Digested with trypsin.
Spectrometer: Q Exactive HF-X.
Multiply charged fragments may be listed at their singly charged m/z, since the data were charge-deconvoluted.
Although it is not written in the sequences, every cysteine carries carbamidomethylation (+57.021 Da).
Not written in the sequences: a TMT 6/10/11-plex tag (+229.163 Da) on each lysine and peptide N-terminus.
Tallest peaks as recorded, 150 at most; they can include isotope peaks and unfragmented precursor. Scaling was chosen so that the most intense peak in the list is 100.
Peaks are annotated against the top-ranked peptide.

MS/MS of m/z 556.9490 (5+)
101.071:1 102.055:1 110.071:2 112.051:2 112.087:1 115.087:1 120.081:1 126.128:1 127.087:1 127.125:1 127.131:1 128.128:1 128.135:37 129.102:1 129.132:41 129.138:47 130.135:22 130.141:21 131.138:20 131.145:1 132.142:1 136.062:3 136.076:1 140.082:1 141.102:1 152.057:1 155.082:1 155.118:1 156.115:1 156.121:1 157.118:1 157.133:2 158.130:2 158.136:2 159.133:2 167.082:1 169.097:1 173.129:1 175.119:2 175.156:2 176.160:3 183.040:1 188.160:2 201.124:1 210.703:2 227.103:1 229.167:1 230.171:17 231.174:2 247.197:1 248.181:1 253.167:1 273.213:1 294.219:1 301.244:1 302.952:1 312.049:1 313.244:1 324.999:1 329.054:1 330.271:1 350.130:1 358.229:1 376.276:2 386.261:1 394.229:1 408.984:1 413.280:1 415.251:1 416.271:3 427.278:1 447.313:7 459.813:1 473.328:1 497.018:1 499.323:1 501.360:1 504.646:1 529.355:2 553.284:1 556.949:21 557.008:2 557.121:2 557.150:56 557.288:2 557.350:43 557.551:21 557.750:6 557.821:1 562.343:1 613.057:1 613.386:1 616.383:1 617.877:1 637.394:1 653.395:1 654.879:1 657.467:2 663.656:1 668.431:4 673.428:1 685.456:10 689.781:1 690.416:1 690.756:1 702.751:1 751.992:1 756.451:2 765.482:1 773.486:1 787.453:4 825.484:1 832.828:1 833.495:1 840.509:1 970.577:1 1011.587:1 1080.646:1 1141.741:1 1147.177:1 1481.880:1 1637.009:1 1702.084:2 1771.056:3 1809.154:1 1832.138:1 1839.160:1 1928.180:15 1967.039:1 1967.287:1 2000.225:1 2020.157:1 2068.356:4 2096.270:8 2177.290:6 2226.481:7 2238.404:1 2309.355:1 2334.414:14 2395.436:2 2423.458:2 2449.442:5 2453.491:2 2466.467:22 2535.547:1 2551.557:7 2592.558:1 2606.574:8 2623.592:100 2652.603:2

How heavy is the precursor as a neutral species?
Using (m/z − 1.00728) × 5, the mass is 2779.709 Da.

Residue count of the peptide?
The peptide is 17 residues long.

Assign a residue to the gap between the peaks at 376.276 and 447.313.
The interval measures 71.037 and matches alanine (A), residue mass 71.037.

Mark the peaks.
376.28 -> y1; 447.31 -> y2; 562.34 -> y3; 787.45 -> y5; 394.23 -> y5^2; 1702.08 -> y9; 1928.18 -> y11; 2096.27 -> y13; 416.27 -> b2; 529.36 -> b3; 685.46 -> b4; 427.28 -> b6^2; 1637.01 -> b11; 2334.41 -> b15; 668.43 -> b4-NH3; 765.48 -> b5-NH3; 301.24 -> a1; 501.36 -> a3; 556.95 -> p^5; 1141.74 -> internal PETVKK; 101.07 -> imm(Q); 102.06 -> imm(E); 112.09 -> imm(R-NH3); 230.17 -> intact tag; 126.13 -> reporter; 127.13 -> reporter; 127.13 -> reporter; 128.13 -> reporter; 128.14 -> reporter; 129.13 -> reporter; 129.14 -> reporter; 130.14 -> reporter; 130.14 -> reporter; 131.14 -> reporter; 131.15 -> reporter; 132.14 -> reporter M+1; 231.17 -> intact tag M+1; 557.15 -> p^5 M+1; 557.35 -> p^5 M+2; 557.55 -> p^5 M+3

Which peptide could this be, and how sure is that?
VSIRPAPETVKKPQDAK
Certainty: confident

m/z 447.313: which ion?
At m/z 447.313 the ion is y2, which denotes the last 2 residues (AK), charge 1+.

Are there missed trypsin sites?
Yes, 1; the enzyme did not cut after K11.

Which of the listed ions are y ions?
y1, y2, y3, y5, y9, y11 and y13.

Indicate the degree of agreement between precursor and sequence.
Error in ppm: -0.3 (calculated m/z 556.9492).